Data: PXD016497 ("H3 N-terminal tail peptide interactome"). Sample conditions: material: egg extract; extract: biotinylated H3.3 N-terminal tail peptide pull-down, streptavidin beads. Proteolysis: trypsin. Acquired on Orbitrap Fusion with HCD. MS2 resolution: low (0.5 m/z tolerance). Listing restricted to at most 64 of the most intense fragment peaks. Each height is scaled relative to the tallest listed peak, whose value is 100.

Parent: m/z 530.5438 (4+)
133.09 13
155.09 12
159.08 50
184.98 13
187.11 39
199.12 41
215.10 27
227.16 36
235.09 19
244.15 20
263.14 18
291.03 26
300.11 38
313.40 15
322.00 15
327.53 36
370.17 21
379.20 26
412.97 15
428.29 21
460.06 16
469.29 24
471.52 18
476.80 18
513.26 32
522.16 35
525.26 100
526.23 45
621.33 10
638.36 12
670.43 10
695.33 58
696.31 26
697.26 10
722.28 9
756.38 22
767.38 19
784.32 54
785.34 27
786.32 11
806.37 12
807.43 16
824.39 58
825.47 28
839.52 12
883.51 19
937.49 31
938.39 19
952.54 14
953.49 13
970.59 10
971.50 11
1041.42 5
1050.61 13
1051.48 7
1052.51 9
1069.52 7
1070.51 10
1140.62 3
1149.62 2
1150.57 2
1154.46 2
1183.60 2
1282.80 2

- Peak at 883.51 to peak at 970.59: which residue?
  Spacing 87.08 -> serine (S), residue mass 87.03.

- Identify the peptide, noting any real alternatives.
  1. NSDRTPLVSVLLEGLPHSGK - 99%

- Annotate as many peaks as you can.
  b(3) 2+ (159.08); b(2)-NH3 (184.98); y(2)-NH3 (187.11); y(5) 2+ (263.14); y(3) (291.03); y(12) 3+ or y(8) 2+ (412.97); y(4) (428.29); y(9) 2+ (469.29); y(5) (525.26); y(5) iso1 (526.23); y(6)-NH3 (621.33); y(6) (638.36); y(7) (695.33); y(7) iso1 (696.31); a(7) (756.38); b(7)-NH3 (767.38); b(7) (784.32); b(7) iso1 (785.34); y(8)-H2O (806.37); y(8)-NH3 (807.43); y(8) (824.39); y(8) iso1 (825.47); b(8) (883.51); y(9) (937.49); y(9) iso1 (938.39); b(9)-H2O (952.54); b(9) (970.59); y(10) (1050.61); b(10)-NH3 (1052.51); b(10) (1069.52); y(11) (1149.62)